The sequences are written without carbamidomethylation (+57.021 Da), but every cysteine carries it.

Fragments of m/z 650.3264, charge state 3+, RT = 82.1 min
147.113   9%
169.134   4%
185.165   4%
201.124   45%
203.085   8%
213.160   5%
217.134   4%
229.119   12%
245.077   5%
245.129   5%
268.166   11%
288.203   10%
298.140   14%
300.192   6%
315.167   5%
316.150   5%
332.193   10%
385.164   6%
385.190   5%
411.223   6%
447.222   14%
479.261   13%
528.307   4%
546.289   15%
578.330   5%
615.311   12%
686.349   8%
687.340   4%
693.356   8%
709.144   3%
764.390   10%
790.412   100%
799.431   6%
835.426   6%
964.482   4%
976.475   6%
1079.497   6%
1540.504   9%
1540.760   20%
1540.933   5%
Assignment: AMAPVAVMVDEADAVFNAK
Confidence in the match: 90%
Elemental formula: C85H137N21O27S2
Precursor mass error: +7.2 ppm
Share of listed intensity explained: 30%
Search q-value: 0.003
Stretches of unproven order: A1-M2, A3-V9, D13-A14, N17-A18
Annotated peaks: 147.113 is y1, 201.124 is y2-NH3, 203.085 is b2, 268.166 is internal-APV, 315.167 is y3-NH3, 332.193 is y3, 479.261 is y4, 578.330 is y5, 764.390 is y7, 835.426 is y8, 964.482 is y9, 1079.497 is y10

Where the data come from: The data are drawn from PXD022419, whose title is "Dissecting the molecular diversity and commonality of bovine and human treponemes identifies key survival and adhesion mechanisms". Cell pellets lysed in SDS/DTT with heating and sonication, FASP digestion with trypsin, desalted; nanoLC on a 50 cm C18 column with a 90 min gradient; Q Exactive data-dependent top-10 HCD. Recorded for this sample: organism: Treponema phagedenis; material: cell pellet. Digested with trypsin. Which instrument? Q Exactive.